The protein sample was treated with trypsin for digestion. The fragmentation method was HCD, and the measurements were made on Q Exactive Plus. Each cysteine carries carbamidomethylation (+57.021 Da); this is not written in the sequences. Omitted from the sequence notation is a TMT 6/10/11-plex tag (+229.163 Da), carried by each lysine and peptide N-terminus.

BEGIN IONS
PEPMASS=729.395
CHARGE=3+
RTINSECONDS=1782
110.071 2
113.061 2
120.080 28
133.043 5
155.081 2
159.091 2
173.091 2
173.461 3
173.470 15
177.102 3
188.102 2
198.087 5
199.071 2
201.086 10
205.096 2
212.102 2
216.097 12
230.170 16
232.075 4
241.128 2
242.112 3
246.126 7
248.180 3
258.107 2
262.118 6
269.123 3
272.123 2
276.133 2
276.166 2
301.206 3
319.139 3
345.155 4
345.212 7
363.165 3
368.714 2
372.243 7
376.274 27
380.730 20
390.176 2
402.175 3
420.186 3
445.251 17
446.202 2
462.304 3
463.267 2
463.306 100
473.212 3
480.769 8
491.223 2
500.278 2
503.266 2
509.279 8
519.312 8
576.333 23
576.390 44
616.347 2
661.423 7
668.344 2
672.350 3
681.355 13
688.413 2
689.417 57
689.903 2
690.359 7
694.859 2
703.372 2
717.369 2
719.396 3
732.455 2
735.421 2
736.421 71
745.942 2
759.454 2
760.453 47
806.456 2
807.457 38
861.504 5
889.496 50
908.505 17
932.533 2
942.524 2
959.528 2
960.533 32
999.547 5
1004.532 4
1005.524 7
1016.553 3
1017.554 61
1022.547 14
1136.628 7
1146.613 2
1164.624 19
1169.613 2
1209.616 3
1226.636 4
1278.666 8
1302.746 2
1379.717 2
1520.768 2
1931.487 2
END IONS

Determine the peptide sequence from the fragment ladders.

In neutral form, the 3+ precursor at m/z 729.395 has a mass of 2185.163 Da.

We read the y series from the C-terminus, starting from water plus a proton (19.018):
y1 376.274: +357.256 = K(+229.16)
y2 463.306: +87.032 = S
y3 576.390: +113.084 = L/I
y4 736.421: +160.031 = C(+57.02)
y5 807.457: +71.036 = A
y6 908.505: +101.048 = T
y7 1022.547: +114.042 = N
y8 1169.613: +147.066 = F
y9 1226.636: +57.023 = G
Mass difference, last y ion to MH+: 959.53 = an unread stretch

Start at 1.007 (a proton) and follow the b series from the N-terminus:
b1 301.206: +300.199 = A with the terminal +229.16
b2 372.243: +71.037 = A
b3 519.312: +147.069 = F
b4 576.333: +57.021 = G
b5 689.417: +113.084 = L/I
b6 760.453: +71.036 = A
b7 889.496: +129.043 = E
b8 960.533: +71.037 = A
b9 1017.554: +57.021 = G
b10 1164.624: +147.070 = F
b11 1278.666: +114.042 = N
b12 1379.717: +101.051 = T

Result: AAFGLAEAGFNTACISK, 2185.161 Da (calculated). Caveat: nothing in these steps tells L from I.

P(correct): 0.99
What each peak is: {"Imm-F": 120.080, "Imm-C(cam)": 133.043, "internal TA-H2O": 155.081, "internal TA": 173.091, "internal FG-CO": 177.102, "internal NT-CO": 188.102, "internal NT-H2O": 198.087, "internal AE": 201.086, "internal FG": 205.096, "internal NT": 216.097, "tag ion": 230.170, "internal AC": 232.075, "internal EAG": 258.107, "internal FN": 262.118, "internal AEA": 272.123, "internal AFG": 276.133, "b1": 301.206, "internal GFN": 319.139, "internal ACI": 345.155, "internal FNT": 363.165, "y4²⁺": 368.714, "b2": 372.243, "y1": 376.274, "internal AGFN": 390.176, "internal GFNT": 420.186, "internal TACI": 446.202, "y2": 463.306, "y7-NH3²⁺": 503.266, "b3": 519.312, "b4": 576.333, "y3": 576.390, "a5": 661.423, "b5": 689.417, "y4-NH3": 719.396, "a6": 732.455, "y4": 736.421, "b6": 760.453, "y5": 807.457, "a7": 861.504, "b7": 889.496, "y6": 908.505, "a8": 932.533, "b8-H2O": 942.524, "b8": 960.533, "b9-H2O": 999.547, "y7-H2O": 1004.532, "y7-NH3": 1005.524, "b9": 1017.554, "y7": 1022.547, "a10": 1136.628, "b10-H2O": 1146.613, "b10": 1164.624, "y8": 1169.613, "y9-NH3": 1209.616, "y9": 1226.636, "b11": 1278.666, "b12": 1379.717}